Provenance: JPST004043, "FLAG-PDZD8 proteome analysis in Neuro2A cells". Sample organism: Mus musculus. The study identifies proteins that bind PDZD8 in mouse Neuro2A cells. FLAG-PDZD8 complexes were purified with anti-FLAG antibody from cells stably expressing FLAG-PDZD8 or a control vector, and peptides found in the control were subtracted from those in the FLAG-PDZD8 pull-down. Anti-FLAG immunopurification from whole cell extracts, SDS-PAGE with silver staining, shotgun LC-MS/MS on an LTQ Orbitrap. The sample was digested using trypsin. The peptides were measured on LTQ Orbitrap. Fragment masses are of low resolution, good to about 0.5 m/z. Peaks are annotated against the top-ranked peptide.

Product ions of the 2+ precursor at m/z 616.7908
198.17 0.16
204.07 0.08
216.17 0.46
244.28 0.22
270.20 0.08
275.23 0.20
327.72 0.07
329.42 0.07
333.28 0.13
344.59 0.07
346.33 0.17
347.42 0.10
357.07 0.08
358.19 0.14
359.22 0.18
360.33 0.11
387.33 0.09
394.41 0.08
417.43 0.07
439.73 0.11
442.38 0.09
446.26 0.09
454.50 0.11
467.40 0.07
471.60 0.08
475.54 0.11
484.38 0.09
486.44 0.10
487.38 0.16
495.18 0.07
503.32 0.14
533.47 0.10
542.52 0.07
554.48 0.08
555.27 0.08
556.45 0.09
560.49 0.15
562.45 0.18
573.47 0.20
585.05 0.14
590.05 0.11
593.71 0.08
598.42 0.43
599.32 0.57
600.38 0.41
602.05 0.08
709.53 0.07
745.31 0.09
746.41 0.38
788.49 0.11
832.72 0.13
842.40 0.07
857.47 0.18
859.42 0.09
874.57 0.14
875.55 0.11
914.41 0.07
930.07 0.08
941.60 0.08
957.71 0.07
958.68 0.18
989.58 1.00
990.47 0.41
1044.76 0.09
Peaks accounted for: a(2) (216.17) | b(2) (244.28) | y(3) (275.23) | y(4)-NH3 (329.42) | y(4) (346.33) | b(3) (359.22) | b(4) (487.38) | y(6)-H2O (542.52) | y(6) (560.49) | y(8) (746.41) | b(7) (788.49) | y(9)-NH3 (857.47) | y(9) (874.57) | b(9)-NH3 (941.60) | y(10) (989.58) | y(10)+i (990.47)
Proposed peptide: (cam)-SVDQGEDVAAGK (40%) or another sequence or form (60%)